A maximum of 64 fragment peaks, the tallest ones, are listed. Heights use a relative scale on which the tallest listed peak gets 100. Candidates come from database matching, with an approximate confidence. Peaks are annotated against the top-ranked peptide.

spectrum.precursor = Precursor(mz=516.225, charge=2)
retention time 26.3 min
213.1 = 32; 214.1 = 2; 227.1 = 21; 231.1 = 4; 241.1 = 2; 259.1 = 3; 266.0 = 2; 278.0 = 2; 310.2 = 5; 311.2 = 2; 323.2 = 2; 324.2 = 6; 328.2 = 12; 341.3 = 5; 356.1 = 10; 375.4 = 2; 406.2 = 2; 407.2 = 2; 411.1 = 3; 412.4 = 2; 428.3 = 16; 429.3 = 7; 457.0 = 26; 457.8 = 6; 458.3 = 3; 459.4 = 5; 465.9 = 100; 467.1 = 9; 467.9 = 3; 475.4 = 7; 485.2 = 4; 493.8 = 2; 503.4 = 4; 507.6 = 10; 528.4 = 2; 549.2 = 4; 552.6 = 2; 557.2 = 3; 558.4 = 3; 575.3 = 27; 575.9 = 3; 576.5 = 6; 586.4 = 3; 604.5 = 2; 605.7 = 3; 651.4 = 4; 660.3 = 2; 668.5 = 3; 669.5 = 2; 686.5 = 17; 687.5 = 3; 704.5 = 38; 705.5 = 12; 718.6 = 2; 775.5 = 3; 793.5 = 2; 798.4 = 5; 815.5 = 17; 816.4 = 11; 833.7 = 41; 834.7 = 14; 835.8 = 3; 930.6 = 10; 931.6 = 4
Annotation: 213.1 [y2 +GH], 341.3 [y3 +Q], 428.3 [y4 +S], 575.3 [y5 +F], 704.5 [y6 +E], 833.7 [y7 +E], 930.6 [y8 +P], 465.9 [y8 2+], 328.2 [b3 +TPE], 604.5 [b5 +EF], 323.2 [y3-H2O], 324.2 [y3-NH3], 557.2 [y5-H2O], 558.4 [y5-NH3], 815.5 [y7-H2O], 457.0 [y8-H2O 2+], 310.2 [b3-H2O], 507.6 [precursor-H2O 2+], 705.5 [y6 iso1], 834.7 [y7 iso1], 931.6 [y8 iso1]
Best match: TPEEFSQGH
ID confidence: firm, 99%
Formula: C44H62N12O17
Calculated mass: 1030.4356 Da
Bonds covered: 7 of 8
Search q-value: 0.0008
Cleavage: one end was not made by the enzyme
Residues whose order the peaks leave open: G8-H9

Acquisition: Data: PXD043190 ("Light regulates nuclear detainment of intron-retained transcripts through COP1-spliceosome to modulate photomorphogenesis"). Sample: Arabidopsis thaliana. Sample conditions: genotype: DCS4 overexpression (Flag tag); treatment: immunoprecipitation bait DCS4 (Flag tag). Enzyme used for proteolysis: trypsin. Spectra were acquired by HCD fragmentation; the instrument was Orbitrap Fusion. Fragment m/z values are accurate only to about 0.5.